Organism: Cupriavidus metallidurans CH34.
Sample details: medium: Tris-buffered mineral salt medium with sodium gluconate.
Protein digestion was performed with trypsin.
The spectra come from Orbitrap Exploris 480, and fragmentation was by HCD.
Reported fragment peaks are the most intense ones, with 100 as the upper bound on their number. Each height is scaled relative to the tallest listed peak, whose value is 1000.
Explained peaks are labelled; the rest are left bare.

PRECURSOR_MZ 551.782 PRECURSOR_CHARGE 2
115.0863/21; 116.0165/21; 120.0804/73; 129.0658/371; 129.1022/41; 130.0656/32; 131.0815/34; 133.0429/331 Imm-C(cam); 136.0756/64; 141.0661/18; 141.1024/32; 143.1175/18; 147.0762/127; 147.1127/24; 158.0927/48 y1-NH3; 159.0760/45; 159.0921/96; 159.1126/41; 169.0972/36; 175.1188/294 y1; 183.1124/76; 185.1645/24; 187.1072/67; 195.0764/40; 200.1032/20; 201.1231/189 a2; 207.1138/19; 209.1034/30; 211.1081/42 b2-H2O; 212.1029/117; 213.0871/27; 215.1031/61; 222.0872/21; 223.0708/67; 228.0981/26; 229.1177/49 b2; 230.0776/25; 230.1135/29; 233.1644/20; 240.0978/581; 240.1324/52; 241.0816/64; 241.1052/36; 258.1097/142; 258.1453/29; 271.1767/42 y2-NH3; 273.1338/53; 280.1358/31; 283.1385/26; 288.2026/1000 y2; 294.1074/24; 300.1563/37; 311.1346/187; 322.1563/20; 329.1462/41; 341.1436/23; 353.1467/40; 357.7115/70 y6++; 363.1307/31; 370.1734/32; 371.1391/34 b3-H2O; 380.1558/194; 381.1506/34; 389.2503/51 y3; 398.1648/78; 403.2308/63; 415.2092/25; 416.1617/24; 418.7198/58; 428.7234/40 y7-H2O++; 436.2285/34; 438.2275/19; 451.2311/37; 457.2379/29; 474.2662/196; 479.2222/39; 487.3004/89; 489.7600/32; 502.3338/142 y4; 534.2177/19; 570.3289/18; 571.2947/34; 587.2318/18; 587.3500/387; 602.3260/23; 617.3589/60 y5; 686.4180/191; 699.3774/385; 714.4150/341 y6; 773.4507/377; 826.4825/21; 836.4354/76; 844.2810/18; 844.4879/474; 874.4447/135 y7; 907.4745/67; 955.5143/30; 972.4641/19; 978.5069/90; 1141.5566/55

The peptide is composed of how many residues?
The peptide is 9 residues long.

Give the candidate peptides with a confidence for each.
- EVC(+57.02)PDLTIR (secure)
Another precursor seems to contribute: EQASVIADIR, charge 2, m/z 551.30; its peaks: 258.1097 = b2; 329.1462 = b3; 403.2308 = y3; 474.2662 = y4; 587.3500 = y5; 686.4180 = y6; 773.4507 = y7; 844.4879 = y8